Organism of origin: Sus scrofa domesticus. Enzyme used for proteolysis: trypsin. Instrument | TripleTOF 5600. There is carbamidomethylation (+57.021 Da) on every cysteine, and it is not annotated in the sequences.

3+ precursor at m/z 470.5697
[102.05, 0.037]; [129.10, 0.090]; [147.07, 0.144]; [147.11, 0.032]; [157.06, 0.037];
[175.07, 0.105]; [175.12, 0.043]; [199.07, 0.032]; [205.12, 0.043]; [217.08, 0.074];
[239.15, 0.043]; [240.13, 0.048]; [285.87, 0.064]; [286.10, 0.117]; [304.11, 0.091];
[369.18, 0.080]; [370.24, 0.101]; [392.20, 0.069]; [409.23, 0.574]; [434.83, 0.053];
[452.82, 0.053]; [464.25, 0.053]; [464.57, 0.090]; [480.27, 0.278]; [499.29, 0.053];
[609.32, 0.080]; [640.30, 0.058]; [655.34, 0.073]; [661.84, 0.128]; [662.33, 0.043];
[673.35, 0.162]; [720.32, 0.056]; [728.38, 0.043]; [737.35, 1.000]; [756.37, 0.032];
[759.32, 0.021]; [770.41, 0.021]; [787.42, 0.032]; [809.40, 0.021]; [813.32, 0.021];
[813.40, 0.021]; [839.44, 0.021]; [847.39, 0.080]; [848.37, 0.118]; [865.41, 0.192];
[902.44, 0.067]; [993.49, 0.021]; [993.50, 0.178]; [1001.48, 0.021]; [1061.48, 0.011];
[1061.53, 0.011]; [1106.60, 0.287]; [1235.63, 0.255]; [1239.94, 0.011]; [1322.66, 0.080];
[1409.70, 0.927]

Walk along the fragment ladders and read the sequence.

The uncharged mass of the precursor at m/z 470.5697 (3+) is 1408.687 Da.

y ladder (C-terminus first), start = water + proton (19.018):
y1 175.12: +156.10 = R
y3 409.23: +234.11 = a gap that could be A + Y, or F + S, or H + P
y4 480.27: +71.04 = A
y5 640.30: +160.03 = C(+57.02)
y6 737.35: +97.05 = P
y7 865.41: +128.06 = Q
y8 993.50: +128.09 = K
y9 1106.60: +113.10 = L/I
y10 1235.63: +129.03 = E
y11 1322.66: +87.03 = S
What is left from the last y ion to MH+: 87.03 = S

b series, read from the N-terminus, starting from a proton (1.007):
b2 175.07: +174.06 = a mass that would fit S + S
b3 304.11: +129.04 = E
b ion 673.35: +369.24 = residues left unassigned
b ion 770.41: +97.06 = P
b ion 1001.48: +231.07 = a gap that could be A + C(+57.02)
Last b ion to whole peptide (MH+, less water): 390.20 = residues left unassigned

Partial sequence: SSELKQPCA<234.11>R. L = Leu or Ile.

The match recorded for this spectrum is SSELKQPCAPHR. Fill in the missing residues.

234.11 Da is PH, whose residues add up to 234.112.
Its calculated mass is 1408.688 Da, and the precursor gives 1408.687.

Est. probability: 0.99
Marked peaks:
102.05	immonium E
147.07	a2
157.06	b2-H2O
175.07	b2
175.12	y1
205.12	y3++
217.08	internal-SE
286.10	b3-H2O
304.11	b3
369.18	y6++
370.24	internal-LKQ
392.20	y3-NH3
409.23	y3
464.57	precursor-H2O+++
480.27	y4
609.32	y10-H2O++
640.30	y5
655.34	b6-H2O
661.84	y11++
673.35	b6
720.32	y6-NH3
737.35	y6
770.41	b7
848.37	y7-NH3
865.41	y7
993.50	y8
1001.48	b9
1106.60	y9
1235.63	y10
1322.66	y11
1409.70	precursor